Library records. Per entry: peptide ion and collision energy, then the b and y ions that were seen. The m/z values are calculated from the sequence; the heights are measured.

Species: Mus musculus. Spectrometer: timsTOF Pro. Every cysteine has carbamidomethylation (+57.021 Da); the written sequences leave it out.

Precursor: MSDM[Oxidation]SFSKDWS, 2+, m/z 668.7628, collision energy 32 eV
334.107|80 = b3, 407.156|52 = y3, 481.142|62 = b4, 535.251|89 = y4, 568.174|8 = b5, 622.283|100 = y5, 715.243|71 = b6, 769.352|47 = y6, 802.275|49 = b7, 856.384|57 = y7,
930.370|57 = b8, 1003.419|18 = y8, 1045.396|57 = b9

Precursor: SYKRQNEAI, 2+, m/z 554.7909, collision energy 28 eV
535.299|100 = b4, 663.357|39 = b5, 730.384|33 = y6, 777.400|62 = b6, 858.479|59 = y7, 906.443|82 = b7, 977.480|20 = b8, 1021.543|15 = y8

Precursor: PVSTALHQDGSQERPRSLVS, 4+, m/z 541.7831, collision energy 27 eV
353.698|77 = b7 2+, 417.727|61 = b8 2+, 456.245|35 = b5, 608.326|38 = y11 2+, 658.388|70 = y6, 665.839|100 = y12 2+, 729.868|73 = y13 2+, 798.398|96 = y14 2+, 854.940|40 = y15 2+, 890.458|53 = y16 2+

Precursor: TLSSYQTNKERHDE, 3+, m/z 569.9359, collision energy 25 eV
302.171|17 = b3, 400.146|22 = y3, 514.741|14 = y8 2+, 556.247|9 = y4, 576.780|3 = b10 2+, 578.771|18 = y9 2+, 660.302|17 = y10 2+, 685.290|11 = y5, 703.818|11 = y11 2+, 723.360|12 = b12 2+,
747.334|100 = y12 2+, 780.874|9 = b13 2+, 781.373|2 = b7, 803.876|17 = y13 2+, 813.385|8 = y6, 927.428|3 = y7, 1028.476|9 = y8

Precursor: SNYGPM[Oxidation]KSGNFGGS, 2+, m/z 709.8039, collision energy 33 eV
365.146|65 = b3, 367.161|76 = y4, 422.167|71 = b4, 481.204|55 = y5, 519.220|70 = b5, 538.226|75 = y6, 625.258|72 = y7, 666.255|71 = b6, 753.353|57 = y8, 794.350|93 = b7,
881.382|64 = b8, 900.388|65 = y9, 938.404|53 = b9, 997.441|100 = y10, 1052.447|65 = b10, 1054.462|83 = y11

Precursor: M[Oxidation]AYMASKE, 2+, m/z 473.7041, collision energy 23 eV
363.187|56 = y3, 382.143|52 = b3, 434.225|53 = y4, 513.184|8 = b4, 565.265|65 = y5, 584.221|19 = b5, 728.328|100 = y6, 799.348|69 = b7, 799.365|19 = y7

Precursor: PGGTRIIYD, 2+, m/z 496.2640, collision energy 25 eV
297.108|38 = y2, 410.192|24 = y3, 469.252|38 = b5, 582.336|37 = b6, 679.377|25 = y5, 695.420|62 = b7, 837.446|48 = y7, 858.483|45 = b8, 894.468|100 = y8

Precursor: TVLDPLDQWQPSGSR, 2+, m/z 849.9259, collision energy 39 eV
429.234|100 = b4, 503.257|55 = y5, 631.316|83 = y6, 817.395|45 = y7, 945.454|58 = y8, 1060.481|64 = y9

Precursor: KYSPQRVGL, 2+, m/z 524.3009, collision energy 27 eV
379.198|14 = b3, 444.293|8 = y4, 572.352|10 = y5, 604.309|7 = b5, 669.404|61 = y6, 756.436|100 = y7, 760.410|9 = b6, 859.478|10 = b7, 916.500|1 = b8, 919.500|72 = y8

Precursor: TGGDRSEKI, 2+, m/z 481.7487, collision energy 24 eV
476.271|45 = y4, 574.258|62 = b6, 632.373|67 = y5, 703.301|100 = b7, 747.400|29 = y6, 804.421|61 = y7, 831.396|77 = b8, 861.442|88 = y8

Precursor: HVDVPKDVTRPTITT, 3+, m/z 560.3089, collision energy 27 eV
338.692|44 = b6 2+, 352.162|27 = b3, 396.206|32 = b7 2+, 445.740|19 = b8 2+, 451.230|100 = b4, 532.298|13 = y5, 548.283|39 = b5, 574.315|32 = b10 2+, 614.848|48 = y11 2+, 664.383|35 = y12 2+,
673.365|35 = b12 2+, 688.399|27 = y6, 721.896|34 = y13 2+, 729.907|38 = b13 2+, 771.430|31 = y14 2+, 780.431|25 = b14 2+, 789.446|5 = y7, 791.405|43 = b7, 888.515|27 = y8, 1003.542|31 = y9

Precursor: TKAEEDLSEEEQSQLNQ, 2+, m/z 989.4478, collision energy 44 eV
374.203|72 = y3, 430.230|79 = b4, 502.262|85 = y4, 559.272|100 = b5, 589.294|58 = y5, 674.299|92 = b6, 717.353|70 = y6, 787.383|49 = b7, 846.395|58 = y7, 874.415|68 = b8,
975.438|63 = y8, 1003.458|43 = b9, 1104.480|31 = y9

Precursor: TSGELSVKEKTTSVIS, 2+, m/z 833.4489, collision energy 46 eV
318.202|63 = y3, 375.151|80 = b4, 488.235|100 = b5, 575.267|51 = b6, 674.336|53 = b7, 802.430|71 = b8, 864.467|50 = y8, 931.473|22 = b9, 992.562|76 = y9, 1091.631|38 = y10